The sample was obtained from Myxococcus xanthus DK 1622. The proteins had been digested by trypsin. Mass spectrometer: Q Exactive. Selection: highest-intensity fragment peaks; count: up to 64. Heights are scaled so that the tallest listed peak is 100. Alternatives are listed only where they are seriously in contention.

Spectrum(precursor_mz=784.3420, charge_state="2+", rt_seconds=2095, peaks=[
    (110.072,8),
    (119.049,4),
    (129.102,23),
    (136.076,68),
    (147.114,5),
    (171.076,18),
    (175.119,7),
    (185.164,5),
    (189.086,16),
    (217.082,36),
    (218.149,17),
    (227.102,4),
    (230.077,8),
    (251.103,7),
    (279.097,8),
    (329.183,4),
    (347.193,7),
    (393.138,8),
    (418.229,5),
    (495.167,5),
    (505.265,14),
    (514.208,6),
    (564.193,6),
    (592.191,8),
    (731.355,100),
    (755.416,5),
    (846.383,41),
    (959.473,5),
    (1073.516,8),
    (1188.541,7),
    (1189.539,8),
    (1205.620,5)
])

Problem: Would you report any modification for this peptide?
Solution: No, none.

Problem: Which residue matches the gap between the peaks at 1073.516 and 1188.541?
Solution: Subtraction gives 115.025, which matches the residue mass of aspartate (D) (115.027).

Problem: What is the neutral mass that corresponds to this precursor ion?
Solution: Neutral mass = 2 × (m/z − 1.00728) = 1566.669 Da.

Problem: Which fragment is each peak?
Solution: 147.114 -> y1 +K, 218.149 -> y2 +A, 347.193 -> y3 +E, 418.229 -> y4 +A, 505.265 -> y5 +S, 731.355 -> y7 +PE, 846.383 -> y8 +D, 959.473 -> y9 +L, 1073.516 -> y10 +N, 1188.541 -> y11 +D, 217.082 -> b2 +TD, 495.167 -> b4 +YD, 129.102 -> y1-H2O, 329.183 -> y3-H2O, 592.191 -> b5-NH3, 189.086 -> a2, 227.102 -> int. PE, 230.077 -> int. DN, 251.103 -> int. DY-CO, 279.097 -> int. DY, 393.138 -> int. YDN, 136.076 -> imm. Y, 1189.539 -> y11+i

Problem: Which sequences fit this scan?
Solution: TDYDNLDPESAEAK
Assignment confidence: 0.99

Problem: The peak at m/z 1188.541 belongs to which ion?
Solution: m/z 1188.541 is due to y11, that is, the last 11 residues (DNLDPESAEAK), charge 1+.

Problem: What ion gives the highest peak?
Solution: m/z 731.355: y7, the last 7 residues (PESAEAK), charge 1+.